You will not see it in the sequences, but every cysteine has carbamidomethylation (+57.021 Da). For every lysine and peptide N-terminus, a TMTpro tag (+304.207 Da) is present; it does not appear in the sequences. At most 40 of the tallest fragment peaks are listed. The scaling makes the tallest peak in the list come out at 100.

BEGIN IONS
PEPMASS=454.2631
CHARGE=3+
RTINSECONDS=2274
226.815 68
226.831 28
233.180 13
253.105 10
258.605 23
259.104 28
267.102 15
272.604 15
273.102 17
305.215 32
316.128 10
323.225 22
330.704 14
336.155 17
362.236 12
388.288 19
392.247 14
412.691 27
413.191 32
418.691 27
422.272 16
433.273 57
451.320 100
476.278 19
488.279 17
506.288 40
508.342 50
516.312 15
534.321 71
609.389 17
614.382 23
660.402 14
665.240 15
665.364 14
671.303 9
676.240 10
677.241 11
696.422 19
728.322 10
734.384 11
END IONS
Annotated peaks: 451.320 is y1, 508.342 is y2, 609.389 is y3, 696.422 is y4, 433.273 is b1, 534.321 is b2, 665.364 is b3, 516.312 is b2-H2O, 734.384 is b4-H2O, 305.215 is cleaved tag
Interpretation: QTMSTGK
Confidence: 99%
PTMs: only the fixed ones
Calculated monoisotopic mass: 1359.7677 Da
Mass error: -0.2 ppm
Intensity explained: 39%
Backbone bonds with an ion: 6 of 6
Protein: Uncharacterized protein (Bd0401, Q6MQQ9)
Neutral mass: 1359.767 Da

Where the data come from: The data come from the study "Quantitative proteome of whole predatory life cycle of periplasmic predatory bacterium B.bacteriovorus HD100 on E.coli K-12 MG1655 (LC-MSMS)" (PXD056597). Organism of origin: Bdellovibrio bacteriovorus HD100. Experimental condition: strain: HD100 and K-12 MG1655; material: cell pellet; genotype: wild type; medium: Ca/HEPES buffer. The peptides result from digestion with trypsin. Source instrument: Orbitrap Fusion Lumos.